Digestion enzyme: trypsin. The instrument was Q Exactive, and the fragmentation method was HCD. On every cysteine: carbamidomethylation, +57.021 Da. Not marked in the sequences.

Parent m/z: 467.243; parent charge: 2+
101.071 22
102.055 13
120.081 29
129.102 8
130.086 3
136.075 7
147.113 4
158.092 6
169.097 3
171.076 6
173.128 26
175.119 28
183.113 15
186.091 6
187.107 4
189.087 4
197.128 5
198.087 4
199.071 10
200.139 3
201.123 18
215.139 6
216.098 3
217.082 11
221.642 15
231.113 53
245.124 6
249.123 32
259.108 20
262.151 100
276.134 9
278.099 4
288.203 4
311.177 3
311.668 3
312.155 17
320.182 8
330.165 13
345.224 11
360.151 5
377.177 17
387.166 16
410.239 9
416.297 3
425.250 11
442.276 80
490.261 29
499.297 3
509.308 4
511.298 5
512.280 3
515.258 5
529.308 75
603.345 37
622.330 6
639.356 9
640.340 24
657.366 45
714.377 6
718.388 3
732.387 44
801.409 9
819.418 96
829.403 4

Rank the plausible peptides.
EFQSPGLR [very high, 99%]

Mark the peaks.
| m/z | ion |
|---|---|
| 101.071 | imm. Q |
| 102.055 | a1 |
| 120.081 | imm. F |
| 158.092 | y1-NH3 |
| 175.119 | y1 |
| 198.087 | int(QS-H2O) |
| 216.098 | int(QS) |
| 221.642 | y4++ |
| 249.123 | a2 |
| 259.108 | b2-H2O |
| 276.134 | int(FQ) |
| 288.203 | y2 |
| 320.182 | y6-H2O++ |
| 345.224 | y3 |
| 377.177 | a3 |
| 387.166 | b3-H2O |
| 425.250 | y4-NH3 |
| 442.276 | y4 |
| 511.298 | y5-H2O |
| 512.280 | y5-NH3 |
| 529.308 | y5 |
| 639.356 | y6-H2O |
| 640.340 | y6-NH3 |
| 657.366 | y6 |
Probably mixed in: ISEIIDSR/2 at m/z 466.76, with b2 201.123, y2 262.151, b3 330.165, y4 490.261, y5 603.345, y6 732.387, y7 819.418